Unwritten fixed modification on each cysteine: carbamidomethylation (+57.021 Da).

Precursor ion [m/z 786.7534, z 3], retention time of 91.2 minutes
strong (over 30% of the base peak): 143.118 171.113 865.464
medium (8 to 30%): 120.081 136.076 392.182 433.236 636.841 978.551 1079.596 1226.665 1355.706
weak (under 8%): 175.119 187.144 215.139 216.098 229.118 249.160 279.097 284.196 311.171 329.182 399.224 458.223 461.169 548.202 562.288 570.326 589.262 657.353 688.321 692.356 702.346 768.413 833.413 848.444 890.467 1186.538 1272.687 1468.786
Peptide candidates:
1. AVLDYINTIEFTLPGSNHVVR - 0.99
Share of listed intensity explained: 89% | Bond coverage: 12 of 20 | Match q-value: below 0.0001 | Protein match: Vitellogenin domain-containing protein (pum2, A0A8C4GTF6) | Position in protein: 3073-3093 | Neutral mass: 2357.238 Da
Ions assigned: {"y1+": 175.119, "y7+": 768.413, "y8+": 865.464, "y8++": 433.236, "y9+": 978.551, "y10+": 1079.596, "y11+": 1226.665, "y12+": 1355.706, "y13+": 1468.786, "y18+++": 692.356, "b2+": 171.113, "b3+": 284.196, "b4+": 399.224, "b5+": 562.288, "b8+": 890.467, "y8-NH3+": 848.444, "a2+": 143.118, "int TI-CO": 187.144, "int TI": 215.139, "int NT": 216.098, "int LD": 229.118, "int DY": 279.097, "int INT-H2O": 311.171, "int INT": 329.182, "int LDY": 392.182, "int NTIE": 458.223, "F immonium": 120.081, "Y immonium": 136.076}

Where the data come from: Species: Dicentrarchus labrax. Sample conditions: material: blood serum. The protein sample was treated with trypsin for digestion. Mass spectrometer: Orbitrap Exploris 480.